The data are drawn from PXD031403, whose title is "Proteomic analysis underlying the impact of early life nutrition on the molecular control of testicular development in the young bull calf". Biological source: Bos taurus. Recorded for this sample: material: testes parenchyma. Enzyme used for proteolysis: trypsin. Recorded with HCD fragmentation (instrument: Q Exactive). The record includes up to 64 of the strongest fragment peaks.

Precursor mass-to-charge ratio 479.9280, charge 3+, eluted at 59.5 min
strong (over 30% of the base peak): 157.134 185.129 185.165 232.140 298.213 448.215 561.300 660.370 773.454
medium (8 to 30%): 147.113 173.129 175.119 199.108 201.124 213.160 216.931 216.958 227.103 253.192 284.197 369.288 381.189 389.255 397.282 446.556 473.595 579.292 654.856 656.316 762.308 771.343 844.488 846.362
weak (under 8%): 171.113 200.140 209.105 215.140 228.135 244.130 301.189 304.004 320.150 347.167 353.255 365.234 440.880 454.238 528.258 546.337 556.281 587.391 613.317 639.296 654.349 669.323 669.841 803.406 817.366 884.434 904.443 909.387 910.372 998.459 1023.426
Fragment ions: 175.119 y1 +R | 389.255 y3 +TI | 904.443 y8 | 613.317 y11²⁺ +AHI | 213.160 b2 +VL | 284.197 b3 +A | 803.406 b8-H2O | 185.165 a2
First choice: VLAHIGDDDITIR (90%)
Modifications: none
Calculated mass: 1436.7623 Da
Share of listed intensity explained: 13%
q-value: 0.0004
Protein: Disintegrin and metalloproteinase domain-containing protein 17 (ADAM17, A0AAA9SM15)
Residues: 125-137
Precursor neutral mass: 1436.762 Da
Residues the ladder does not order: V1-L2, H4-I5, G6-I10, T11-I12
Apparently also in the isolation window: IALVITDGR/2 at m/z 479.29, with 185.129 b2 | 232.140 y2 | 298.213 b3 | 347.167 y3 | 397.282 b4 | 448.215 y4 | 561.300 y5 | 660.370 y6 | 773.454 y7 | 844.488 y8